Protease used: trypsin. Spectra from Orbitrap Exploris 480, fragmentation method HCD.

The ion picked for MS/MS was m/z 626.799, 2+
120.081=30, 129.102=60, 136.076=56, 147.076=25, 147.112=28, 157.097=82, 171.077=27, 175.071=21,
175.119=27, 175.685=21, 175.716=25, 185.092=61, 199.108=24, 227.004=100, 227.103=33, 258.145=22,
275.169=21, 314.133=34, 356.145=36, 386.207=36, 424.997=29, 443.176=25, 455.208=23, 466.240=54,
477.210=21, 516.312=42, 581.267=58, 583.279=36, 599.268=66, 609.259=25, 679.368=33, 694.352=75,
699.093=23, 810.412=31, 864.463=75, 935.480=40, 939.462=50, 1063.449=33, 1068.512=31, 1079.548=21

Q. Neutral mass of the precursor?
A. With 1.00728 as the proton mass, (m/z − 1.00728) × 2 = 1251.583 Da.

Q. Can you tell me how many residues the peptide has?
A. 10 amino acid residues.

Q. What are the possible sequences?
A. SPEEMYIQQK (confidence 99%)

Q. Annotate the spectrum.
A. 147.112 -> y(1), 275.169 -> y(2), 516.312 -> y(4), 679.368 -> y(5), 810.412 -> y(6), 939.462 -> y(7), 1068.512 -> y(8), 583.279 -> y(9)²⁺, 185.092 -> b(2), 314.133 -> b(3), 443.176 -> b(4), 129.102 -> y(1)-H2O, 258.145 -> y(2)-NH3, 386.207 -> y(3)-NH3, 157.097 -> a(2), 356.145 -> internal-PEE, 136.076 -> immonium Y

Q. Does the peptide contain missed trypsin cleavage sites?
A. Missed cleavages: none.

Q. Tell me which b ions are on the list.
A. b2, b3 and b4.

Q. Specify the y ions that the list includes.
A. y1, y2, y4, y5, y6, y7, y8 and y9.